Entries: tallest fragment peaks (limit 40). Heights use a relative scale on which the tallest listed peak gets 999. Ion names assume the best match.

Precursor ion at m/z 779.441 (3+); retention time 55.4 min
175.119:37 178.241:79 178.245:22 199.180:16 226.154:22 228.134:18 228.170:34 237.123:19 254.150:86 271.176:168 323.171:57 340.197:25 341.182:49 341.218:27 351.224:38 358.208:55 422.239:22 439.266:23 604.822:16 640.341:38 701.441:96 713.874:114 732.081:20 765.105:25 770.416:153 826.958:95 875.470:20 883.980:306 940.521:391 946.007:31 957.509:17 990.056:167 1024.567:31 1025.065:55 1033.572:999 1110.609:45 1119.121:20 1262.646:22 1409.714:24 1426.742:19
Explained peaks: 175.12 -> y(1); 228.13 -> int IN; 254.15 -> b(2)-17; 271.18 -> b(2); 340.20 -> b(3)-18; 341.18 -> b(3)-17; 341.22 -> int INL; 351.22 -> y(6)^2; 358.21 -> b(3); 439.27 -> b(4)-18; 604.82 -> y(11)^2; 640.34 -> y(12)^2; 701.44 -> y(6); 713.87 -> y(13)^2; 770.42 -> y(14)^2; 826.96 -> y(15)^2; 875.47 -> y(16)-17^2; 883.98 -> y(16)^2; 940.52 -> y(17)^2; 957.51 -> y(9)-17; 990.06 -> y(18)^2; 1024.57 -> y(19)-18^2; 1025.07 -> y(19)-17^2; 1033.57 -> y(19)^2; 1110.61 -> y(20)-17^2; 1119.12 -> y(20)^2; 1262.65 -> y(12)-17; 1409.71 -> y(13)-17; 1426.74 -> y(13)
Putative peptide: VK[Carbamyl]SVINLLFAAYTGDVSALRR
Reliability: 85%
Next best: [Carbamyl]-VKSVINLLFAAYTGDVSALRR, probability 5%
Modified residues: carbamylation on K2
Cleavages seen: 12 of 20
Protein match: Glutaminase kidney isoform, mitochondrial (GLS, O94925)
Protein's organism: Homo sapiens
Precursor neutral mass: 2335.301 Da

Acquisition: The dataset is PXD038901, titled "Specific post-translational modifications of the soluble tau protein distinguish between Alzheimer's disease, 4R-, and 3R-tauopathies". Organism: Homo sapiens. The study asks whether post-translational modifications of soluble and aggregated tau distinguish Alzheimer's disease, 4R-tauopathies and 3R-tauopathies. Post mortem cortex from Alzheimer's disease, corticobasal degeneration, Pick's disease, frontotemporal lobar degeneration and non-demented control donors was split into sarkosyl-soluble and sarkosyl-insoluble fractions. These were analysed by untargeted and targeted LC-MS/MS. Recorded for this sample: material: post mortem brain cortex. Protease used: trypsin. Note that the data were acquired on Orbitrap Fusion Lumos with HCD fragmentation.